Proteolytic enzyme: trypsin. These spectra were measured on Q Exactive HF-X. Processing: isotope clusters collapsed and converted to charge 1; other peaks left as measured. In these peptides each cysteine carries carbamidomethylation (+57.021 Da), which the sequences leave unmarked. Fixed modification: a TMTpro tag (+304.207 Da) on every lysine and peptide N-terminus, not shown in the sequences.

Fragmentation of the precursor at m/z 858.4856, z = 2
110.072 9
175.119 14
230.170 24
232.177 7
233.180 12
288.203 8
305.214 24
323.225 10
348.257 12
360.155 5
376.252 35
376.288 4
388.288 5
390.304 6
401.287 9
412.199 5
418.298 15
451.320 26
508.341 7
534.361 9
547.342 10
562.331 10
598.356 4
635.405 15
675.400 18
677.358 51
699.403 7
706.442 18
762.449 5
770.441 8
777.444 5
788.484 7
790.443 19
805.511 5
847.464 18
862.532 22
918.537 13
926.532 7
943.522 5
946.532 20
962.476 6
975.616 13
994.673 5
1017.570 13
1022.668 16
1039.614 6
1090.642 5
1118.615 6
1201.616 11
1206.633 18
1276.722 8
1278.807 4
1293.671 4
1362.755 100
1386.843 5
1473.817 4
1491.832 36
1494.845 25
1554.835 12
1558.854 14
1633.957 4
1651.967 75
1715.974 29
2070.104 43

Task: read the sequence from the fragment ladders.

A neutral mass of 1714.957 Da follows from the precursor at m/z 858.4856 with charge 2+.

The y-ion series, read from the C-terminus, with a start of 19.018 (water plus a proton):
y1 451.320: +432.302 = K(+304.21)
y2 598.356: +147.036 = M(+15.99)
y3 699.403: +101.047 = T
y4 770.441: +71.038 = A
y(n) 926.532: +156.091 = a gap consistent with R, or G + V
y(n) 1039.614: +113.082 = L/I
The last y ion falls 676.35 short of MH+, which corresponds to possibly W + W, after taking off the terminal +304.21

b ladder (N-terminus first), start = proton (1.007):
b1 376.252: +375.245 = A with the terminal +304.21
b2 562.331: +186.079 = W
b3 677.358: +115.027 = D
b4 790.443: +113.085 = L/I
b5 847.464: +57.021 = G
b6 946.532: +99.068 = V
b7 1017.570: +71.038 = A
b8 1118.615: +101.045 = T
Last b ion to whole peptide (MH+, less water): 579.34 = a gap consistent with K(+304.21) + M(+15.99)

The peptide matched here is AWDIGVATM[Oxidation]K; its mass is calculated as 1714.957 Da. The steps do not tell L from I, so the letters chosen there are not shown by the ladders.

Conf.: very strong, 99%
Assigned peaks:
b3: 677.358
b1: 376.252
parent: 1715.974
y1: 451.320
tag ion: 305.214
y6-CH4SO: 862.532
b6: 946.532
b4: 790.443
y4-CH4SO: 706.442
b5: 847.464
y3-CH4SO: 635.405
b7: 1017.570
y7-CH4SO: 975.616
a6: 918.537
a1: 348.257
b2: 562.331
y2-CH4SO: 534.361
y4: 770.441
y9-CH4SO: 1276.722
y6: 926.532
y3: 699.403
y7: 1039.614
b8: 1118.615
a4: 762.449
y8-CH4SO: 1090.642
y5-CH4SO: 805.511
y2: 598.356